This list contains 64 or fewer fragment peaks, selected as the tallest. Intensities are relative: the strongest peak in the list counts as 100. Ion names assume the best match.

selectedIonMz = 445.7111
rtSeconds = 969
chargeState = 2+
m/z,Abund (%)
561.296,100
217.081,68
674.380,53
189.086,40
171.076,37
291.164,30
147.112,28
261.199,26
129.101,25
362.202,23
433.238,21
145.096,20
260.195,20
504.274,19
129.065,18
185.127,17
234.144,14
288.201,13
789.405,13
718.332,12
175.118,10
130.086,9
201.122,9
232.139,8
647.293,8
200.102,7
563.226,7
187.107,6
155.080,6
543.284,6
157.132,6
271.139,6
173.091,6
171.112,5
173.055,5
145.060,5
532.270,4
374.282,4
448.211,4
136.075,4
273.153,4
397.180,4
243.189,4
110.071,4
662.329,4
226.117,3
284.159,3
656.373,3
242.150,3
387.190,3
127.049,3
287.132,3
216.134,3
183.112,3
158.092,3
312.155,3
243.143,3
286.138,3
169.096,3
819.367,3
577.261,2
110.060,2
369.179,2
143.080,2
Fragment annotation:
175.118: y1
288.201: y2
532.270: y4
647.293: y5
718.332: y6
173.091: b2
158.092: y1-17
155.080: b2-18
226.117: b3-18
145.096: a2
216.134: a3
Best match: ATADEDLR
ID confidence: highly likely
Modified residues: none | Theoretical neutral mass: 889.4141 Da | Share of listed intensity explained: 11% | Cleavages seen: 5 of 7 | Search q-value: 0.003
Probable second peptide in the scan: TDLGAAAGSK/2 at m/z 445.73, with y1 147.112, b2 217.081, y2 234.144, y3 291.164, y4 362.202, y5 433.238, y6 504.274, y7 561.296, y8 674.380, y9 789.405

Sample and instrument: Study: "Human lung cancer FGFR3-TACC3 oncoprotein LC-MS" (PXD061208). The material is from Homo sapiens. The sample: strain: A549; material: cell lysate immunoprecipitate; genotype: FGFR3 overexpression; extract: anti-FLAG immunoprecipitation. enzyme=trypsin. Measured on Orbitrap Exploris 480 (HCD).